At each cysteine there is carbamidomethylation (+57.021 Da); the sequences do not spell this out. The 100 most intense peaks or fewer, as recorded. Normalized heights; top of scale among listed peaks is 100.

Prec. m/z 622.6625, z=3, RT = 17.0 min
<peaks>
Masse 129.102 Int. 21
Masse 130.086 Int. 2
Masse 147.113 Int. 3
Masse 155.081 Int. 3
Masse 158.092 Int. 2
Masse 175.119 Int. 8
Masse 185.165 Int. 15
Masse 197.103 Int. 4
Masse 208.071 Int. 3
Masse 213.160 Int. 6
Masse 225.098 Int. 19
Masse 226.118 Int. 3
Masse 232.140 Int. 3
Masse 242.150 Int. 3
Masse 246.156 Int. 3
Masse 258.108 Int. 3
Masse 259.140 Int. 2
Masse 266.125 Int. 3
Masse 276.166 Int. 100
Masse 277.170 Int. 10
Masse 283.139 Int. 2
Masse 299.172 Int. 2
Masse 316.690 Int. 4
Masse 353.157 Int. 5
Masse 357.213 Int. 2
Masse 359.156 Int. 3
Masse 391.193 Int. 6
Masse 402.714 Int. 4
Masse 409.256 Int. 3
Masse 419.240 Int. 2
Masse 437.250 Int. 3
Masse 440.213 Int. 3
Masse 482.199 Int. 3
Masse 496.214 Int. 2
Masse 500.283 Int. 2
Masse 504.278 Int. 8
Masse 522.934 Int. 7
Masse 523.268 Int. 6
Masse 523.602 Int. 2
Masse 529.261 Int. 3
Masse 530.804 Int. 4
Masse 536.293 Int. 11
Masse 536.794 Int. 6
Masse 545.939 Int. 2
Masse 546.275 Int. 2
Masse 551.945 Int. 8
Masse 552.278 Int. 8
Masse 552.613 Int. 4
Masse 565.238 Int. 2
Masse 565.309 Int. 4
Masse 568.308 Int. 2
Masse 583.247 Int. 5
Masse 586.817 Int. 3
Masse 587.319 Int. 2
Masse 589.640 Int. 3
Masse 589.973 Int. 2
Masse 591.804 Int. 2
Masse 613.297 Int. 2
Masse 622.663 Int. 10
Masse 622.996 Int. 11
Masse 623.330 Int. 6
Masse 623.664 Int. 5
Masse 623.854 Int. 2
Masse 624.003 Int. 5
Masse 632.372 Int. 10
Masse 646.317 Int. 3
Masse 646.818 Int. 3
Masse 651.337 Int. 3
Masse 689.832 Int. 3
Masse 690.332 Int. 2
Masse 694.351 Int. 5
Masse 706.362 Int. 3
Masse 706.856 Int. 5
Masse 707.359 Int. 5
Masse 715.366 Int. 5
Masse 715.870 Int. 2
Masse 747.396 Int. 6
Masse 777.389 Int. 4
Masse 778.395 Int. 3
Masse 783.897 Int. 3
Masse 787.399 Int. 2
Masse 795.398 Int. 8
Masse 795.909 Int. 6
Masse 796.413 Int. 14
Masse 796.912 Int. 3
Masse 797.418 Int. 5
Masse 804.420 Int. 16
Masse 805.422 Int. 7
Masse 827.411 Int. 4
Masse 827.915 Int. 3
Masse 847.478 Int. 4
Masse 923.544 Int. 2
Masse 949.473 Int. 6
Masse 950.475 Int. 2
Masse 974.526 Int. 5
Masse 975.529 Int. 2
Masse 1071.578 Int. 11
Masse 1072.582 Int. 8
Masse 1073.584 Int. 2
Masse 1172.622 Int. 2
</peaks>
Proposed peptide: VLSHQETPGLGDKIDTR, 0.99
Precursor error: +0.7 ppm
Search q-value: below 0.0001
Protein: Ion-translocating oxidoreductase complex subunit G (rnfG, B6EGH3)
Position in protein: 123-139
Protein's organism: Aliivibrio salmonicida
Measured neutral mass: 1864.966 Da
Identified fragments:
* 175.119 = y_1
* 276.166 = y_2
* 391.193 = y_3
* 504.278 = y_4
* 632.372 = y_5
* 316.690 = y_5++
* 747.396 = y_6
* 804.420 = y_7
* 402.714 = y_7++
* 974.526 = y_9
* 1071.578 = y_10
* 536.293 = y_10++
* 1172.622 = y_11
* 586.817 = y_11++
* 651.337 = y_12++
* 715.366 = y_13++
* 783.897 = y_14++
* 522.934 = y_14+++
* 827.411 = y_15++
* 551.945 = y_15+++
* 589.640 = y_16+++
* 213.160 = b_2
* 437.250 = b_4
* 565.309 = b_5
* 694.351 = b_6
* 795.398 = b_7
* 949.473 = b_9
* 158.092 = y_1-NH3
* 259.140 = y_2-NH3
* 787.399 = y_7-NH3
* 706.362 = y_13-H2O++
* 706.856 = y_13-NH3++
* 419.240 = b_4-H2O
* 777.389 = b_7-H2O
* 185.165 = a_2
* 409.256 = a_4
* 622.663 = prec+++
* 155.081 = int. PG
* 197.103 = int. SH-CO
* 225.098 = int. SH
* 258.108 = int. QE
* 266.125 = int. HQ
* 353.157 = int. SHQ
* 357.213 = int. DKI
* 359.156 = int. QET
* 440.213 = int. PGLGD
* 482.199 = int. SHQE
* 496.214 = int. HQET
* 568.308 = int. PGLGDK
* 277.170 = y_2 isotope
* 523.268 = y_14+++ isotope
* 523.602 = y_14+++ 2nd isotope
* 536.794 = y_10++ isotope
* 552.278 = y_15+++ isotope
* 552.613 = y_15+++ 2nd isotope
* 587.319 = y_11++ isotope
* 589.973 = y_16+++ isotope
* 622.996 = prec+++ isotope
* 623.330 = prec+++ 2nd isotope
* 623.664 = prec+++ 3rd isotope
* 707.359 = y_13-NH3++ isotope
* 715.870 = y_13++ isotope
* 778.395 = b_7-H2O isotope
* 805.422 = y_7 isotope
* 827.915 = y_15++ isotope
* 950.475 = b_9 isotope
* 975.529 = y_9 isotope
* 1072.582 = y_10 isotope
* 1073.584 = y_10 2nd isotope

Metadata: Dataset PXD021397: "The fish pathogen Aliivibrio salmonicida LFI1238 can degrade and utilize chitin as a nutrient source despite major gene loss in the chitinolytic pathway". This one is from Aliivibrio salmonicida LFI1238. Sample conditions: strain: LFI1238; medium: minimal medium with 1% beta-chitin as sole carbon source; time: mid-exponential phase. Enzymatic digestion was performed using trypsin. These are HCD spectra acquired on Q Exactive.